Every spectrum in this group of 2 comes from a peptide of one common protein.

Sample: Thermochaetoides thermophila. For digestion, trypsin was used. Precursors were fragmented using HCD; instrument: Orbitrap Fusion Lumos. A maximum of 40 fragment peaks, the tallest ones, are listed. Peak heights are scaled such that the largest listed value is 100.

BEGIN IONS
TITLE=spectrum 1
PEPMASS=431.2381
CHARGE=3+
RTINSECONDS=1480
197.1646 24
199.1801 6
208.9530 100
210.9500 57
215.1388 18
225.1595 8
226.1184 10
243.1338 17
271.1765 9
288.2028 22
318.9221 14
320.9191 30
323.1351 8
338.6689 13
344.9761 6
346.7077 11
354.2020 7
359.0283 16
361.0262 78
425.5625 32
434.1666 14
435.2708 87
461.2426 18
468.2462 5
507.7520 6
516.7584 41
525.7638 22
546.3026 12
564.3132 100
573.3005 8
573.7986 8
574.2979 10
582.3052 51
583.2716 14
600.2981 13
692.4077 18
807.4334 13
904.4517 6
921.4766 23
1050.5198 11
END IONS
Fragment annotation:
m/z 288.2028: y2
m/z 435.2708: y3
m/z 564.3132: y4
m/z 692.4077: y5
m/z 346.7077: y5++
m/z 807.4334: y6
m/z 921.4766: y7
m/z 461.2426: y7++
m/z 1050.5198: y8
m/z 525.7638: y8++
m/z 582.3052: y9++
m/z 600.2981: b5
m/z 271.1765: y2-NH3
m/z 546.3026: y4-H2O
m/z 904.4517: y7-NH3
m/z 516.7584: y8-H2O++
m/z 573.3005: y9-H2O++
m/z 225.1595: b2-NH3
m/z 354.2020: b3-NH3
m/z 468.2462: b4-NH3
m/z 583.2716: b5-NH3
m/z 425.5625: precursor-NH3+++
m/z 215.1388: int(IE-CO)
m/z 243.1338: int(IE)
m/z 573.7986: y9-H2O++ isotope
m/z 574.2979: y9-H2O++ 2nd isotope
Peptide call: KIENDKEFLR, 99%

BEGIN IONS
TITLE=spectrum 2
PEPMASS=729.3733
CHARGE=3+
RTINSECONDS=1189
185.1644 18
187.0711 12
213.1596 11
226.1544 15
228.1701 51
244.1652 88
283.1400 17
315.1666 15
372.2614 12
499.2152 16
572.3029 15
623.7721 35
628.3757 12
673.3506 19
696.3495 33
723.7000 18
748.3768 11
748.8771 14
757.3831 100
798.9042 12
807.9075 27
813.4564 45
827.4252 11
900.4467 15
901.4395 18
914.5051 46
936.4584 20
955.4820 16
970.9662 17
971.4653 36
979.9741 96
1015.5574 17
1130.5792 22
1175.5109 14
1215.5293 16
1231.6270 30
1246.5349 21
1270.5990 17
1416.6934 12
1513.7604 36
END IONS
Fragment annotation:
m/z 244.1652: y2
m/z 372.2614: y3
m/z 628.3757: y5
m/z 813.4564: y7
m/z 914.5051: y8
m/z 1015.5574: y9
m/z 1130.5792: y10
m/z 1231.6270: y11
m/z 1513.7604: y14
m/z 757.3831: y14++
m/z 807.9075: y15++
m/z 936.4584: y18++
m/z 979.9741: y19++
m/z 696.3495: y20+++
m/z 228.1701: b2
m/z 572.3029: b6
m/z 673.3506: b7
m/z 827.4252: b9
m/z 955.4820: b10
m/z 226.1544: y2-H2O
m/z 748.3768: y14-H2O++
m/z 748.8771: y14-NH3++
m/z 798.9042: y15-H2O++
m/z 970.9662: y19-H2O++
m/z 971.4653: y19-NH3++
m/z 723.7000: precursor-NH3+++
m/z 187.0711: int(GE)
m/z 283.1400: int(PGQ)
m/z 499.2152: int(PGQTD)
Peptide call: VKSAGETPGQTDTTGQQQKPK, 99%

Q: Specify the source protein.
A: Early meiotic induction protein 1 (CTHT_0007440, G0RYP7, Chaetomium thermophilum).

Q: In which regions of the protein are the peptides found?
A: VKSAGETPGQTDTTGQQQKPK (98-118), KIENDKEFLR (236-245).

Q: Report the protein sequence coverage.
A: 31 of 267 amino acid residues (12%).